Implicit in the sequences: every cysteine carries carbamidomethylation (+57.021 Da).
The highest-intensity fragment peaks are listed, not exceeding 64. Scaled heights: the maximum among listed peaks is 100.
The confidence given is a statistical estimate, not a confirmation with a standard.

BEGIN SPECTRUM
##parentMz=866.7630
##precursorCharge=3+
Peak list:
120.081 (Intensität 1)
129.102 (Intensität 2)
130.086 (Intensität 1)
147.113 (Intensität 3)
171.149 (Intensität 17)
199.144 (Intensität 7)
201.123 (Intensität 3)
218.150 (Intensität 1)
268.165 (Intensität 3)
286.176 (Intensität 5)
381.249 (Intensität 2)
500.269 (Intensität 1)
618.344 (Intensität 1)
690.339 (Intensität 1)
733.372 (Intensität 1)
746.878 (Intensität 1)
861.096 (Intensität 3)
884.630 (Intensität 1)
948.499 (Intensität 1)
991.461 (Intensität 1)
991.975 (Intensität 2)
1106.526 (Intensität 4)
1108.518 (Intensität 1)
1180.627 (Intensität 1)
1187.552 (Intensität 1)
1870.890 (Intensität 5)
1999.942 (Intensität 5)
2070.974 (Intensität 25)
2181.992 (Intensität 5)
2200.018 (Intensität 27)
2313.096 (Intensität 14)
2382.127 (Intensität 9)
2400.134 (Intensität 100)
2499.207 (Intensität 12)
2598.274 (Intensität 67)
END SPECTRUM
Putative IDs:
* VVSLEAELQDISSQESKDEASLAK with a sodium ion in place of a proton (+21.982 Da); the site is not settled 90%
Protein match: Unconventional myosin-XVIIIa (MYO18A, Q92614)
Peak annotations:
mz,ion
129.102,y1-18
130.086,y1-17
147.113,y1
171.149,a2
199.144,b2
201.123,y2-17
218.150,y2
268.165,b3-18
286.176,b3
381.249,b4-18
618.344,y6
690.339,y13^2
733.372,y7
746.878,y14^2
948.499,y9
991.461,y18-18^2
1106.526,b10
1870.890,y17
1999.942,y18
2070.974,y19
2181.992,y20-18
2200.018,y20
2313.096,y21
2382.127,y22-18
2400.134,y22
2499.207,y23
2598.274,p

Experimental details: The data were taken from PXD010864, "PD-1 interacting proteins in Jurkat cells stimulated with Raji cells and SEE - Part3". Sample species: Homo sapiens. Sample conditions: strain: Jurkat T cells with Raji B cells; material: cell lysate; extract: Strep-Tactin affinity purification of PD-1 complexes. The protease here was trypsin. The mass spectrometer was Orbitrap Fusion Lumos. Fragments with a clear isotope pattern were recalculated as singly charged ions.